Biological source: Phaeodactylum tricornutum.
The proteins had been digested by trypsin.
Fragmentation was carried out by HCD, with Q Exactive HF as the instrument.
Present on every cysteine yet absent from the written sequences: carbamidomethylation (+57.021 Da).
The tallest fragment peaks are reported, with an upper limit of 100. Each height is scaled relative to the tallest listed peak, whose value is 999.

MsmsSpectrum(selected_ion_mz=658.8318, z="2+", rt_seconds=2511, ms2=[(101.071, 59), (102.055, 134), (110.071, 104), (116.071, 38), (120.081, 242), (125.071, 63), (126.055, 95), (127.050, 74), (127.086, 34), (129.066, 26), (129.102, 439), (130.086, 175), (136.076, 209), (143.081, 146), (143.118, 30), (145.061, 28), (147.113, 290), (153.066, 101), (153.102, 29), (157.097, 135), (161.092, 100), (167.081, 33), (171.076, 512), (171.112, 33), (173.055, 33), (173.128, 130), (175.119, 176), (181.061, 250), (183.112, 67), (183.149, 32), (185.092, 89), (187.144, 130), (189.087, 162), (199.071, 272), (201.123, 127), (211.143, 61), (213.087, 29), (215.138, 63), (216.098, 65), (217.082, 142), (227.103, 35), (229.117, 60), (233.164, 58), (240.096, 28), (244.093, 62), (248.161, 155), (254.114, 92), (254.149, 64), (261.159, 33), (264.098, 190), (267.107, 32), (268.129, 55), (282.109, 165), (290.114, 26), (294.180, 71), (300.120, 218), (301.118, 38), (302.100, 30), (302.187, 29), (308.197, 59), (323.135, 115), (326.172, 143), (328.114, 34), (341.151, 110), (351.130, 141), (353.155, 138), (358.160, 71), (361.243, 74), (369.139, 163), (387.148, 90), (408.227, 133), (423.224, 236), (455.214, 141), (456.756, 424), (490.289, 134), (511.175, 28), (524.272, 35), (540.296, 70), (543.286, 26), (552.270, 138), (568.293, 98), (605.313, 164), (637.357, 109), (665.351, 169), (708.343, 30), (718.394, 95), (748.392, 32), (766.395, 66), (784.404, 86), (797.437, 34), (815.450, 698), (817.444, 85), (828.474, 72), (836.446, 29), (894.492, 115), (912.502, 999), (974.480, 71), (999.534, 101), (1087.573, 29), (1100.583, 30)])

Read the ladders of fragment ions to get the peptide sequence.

The 2+ precursor ion, m/z 658.8318, has neutral mass 1315.649 Da.

y ions in order from the C-terminus, measured from water plus a proton (19.018):
y1 147.113: +128.095 = K
y2 248.161: +101.048 = T
y3 361.243: +113.082 = L/I
y4 490.289: +129.046 = E
y5 605.313: +115.024 = D
y6 718.394: +113.081 = L/I
y7 815.450: +97.056 = P
y8 912.502: +97.052 = P
y9 999.534: +87.032 = S
y10 1100.583: +101.049 = T
Mass difference, last y ion to MH+: 216.07 = a gap (could be D + T, or E + S, in either order)

These singly charged ions give only part of the sequence: [216.07 Da]TSPPLDELTK. L is written for L/I.

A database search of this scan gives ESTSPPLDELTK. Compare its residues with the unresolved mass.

- ES: calculated 216.075, observed 216.07
The peptide's calculated mass is 1315.651 Da.

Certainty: 99%
Matched peaks: y8 at 912.50, y7 at 815.45, y1-H2O at 129.10, y8²⁺ at 456.76, y1 at 147.11, b2-H2O at 199.07, internal-PPLD at 423.22, b3-H2O at 300.12, y1-NH3 at 130.09, internal-PPLDEL at 665.35, y5 at 605.31, a2 at 189.09, y2 at 248.16, internal-PLD at 326.17, b2 at 217.08, internal-PLDE at 455.21, a1 at 102.06, y4 at 490.29, y7²⁺ at 408.23, y8-H2O at 894.49, y9 at 999.53, internal-PLDEL at 568.29, y6 at 718.39, b4-H2O at 387.15, y3 at 361.24, internal-LDE at 358.16, internal-PPL at 308.20, y7-H2O at 797.44, y10 at 1100.58